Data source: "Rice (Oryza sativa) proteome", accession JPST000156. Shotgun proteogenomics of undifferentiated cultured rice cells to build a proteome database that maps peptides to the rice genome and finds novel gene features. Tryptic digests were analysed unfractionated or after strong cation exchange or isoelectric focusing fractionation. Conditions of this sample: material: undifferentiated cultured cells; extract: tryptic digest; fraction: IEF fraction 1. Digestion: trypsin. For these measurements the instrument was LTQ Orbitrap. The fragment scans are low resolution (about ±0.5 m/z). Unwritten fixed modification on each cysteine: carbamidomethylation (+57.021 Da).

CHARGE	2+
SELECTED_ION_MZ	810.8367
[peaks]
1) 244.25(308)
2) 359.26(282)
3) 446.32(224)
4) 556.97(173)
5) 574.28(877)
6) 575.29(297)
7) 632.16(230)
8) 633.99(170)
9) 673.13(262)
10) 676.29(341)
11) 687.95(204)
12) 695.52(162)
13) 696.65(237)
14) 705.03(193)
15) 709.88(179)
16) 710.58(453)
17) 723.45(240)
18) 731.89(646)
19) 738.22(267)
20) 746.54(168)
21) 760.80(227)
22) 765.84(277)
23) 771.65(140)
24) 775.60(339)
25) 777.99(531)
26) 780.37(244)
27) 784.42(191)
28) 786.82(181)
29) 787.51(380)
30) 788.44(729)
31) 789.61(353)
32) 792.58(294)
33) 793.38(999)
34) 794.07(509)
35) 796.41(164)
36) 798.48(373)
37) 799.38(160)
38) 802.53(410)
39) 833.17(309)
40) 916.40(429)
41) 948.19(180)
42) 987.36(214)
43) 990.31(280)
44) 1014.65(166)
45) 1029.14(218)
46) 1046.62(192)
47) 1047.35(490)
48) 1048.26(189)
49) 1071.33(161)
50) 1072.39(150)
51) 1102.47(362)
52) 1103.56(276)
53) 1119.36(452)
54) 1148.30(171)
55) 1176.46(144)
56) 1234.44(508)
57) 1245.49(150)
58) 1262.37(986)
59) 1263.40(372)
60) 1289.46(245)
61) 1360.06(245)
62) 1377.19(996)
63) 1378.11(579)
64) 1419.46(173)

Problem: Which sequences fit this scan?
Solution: SAAECDAQDVTNDPK
Estimated confidence: 0.99

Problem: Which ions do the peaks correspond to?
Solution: y2 244.25, y3 or b4 359.26, y5 574.28, y5 iso1 575.29, b6 633.99, y6 673.13, b7 705.03, y13++ 731.89, y7 788.44, y7 iso1 789.61, b8 833.17, y8 916.40, b9 948.19, y9 987.36, b10 1047.35, b10 iso1 1048.26, y10 1102.47, y10 iso1 1103.56, b11 1148.30, b12-NH3 or y11-NH3 1245.49, y11 or b12 1262.37

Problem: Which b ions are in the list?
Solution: b6, b7, b8, b9, b10 and b11.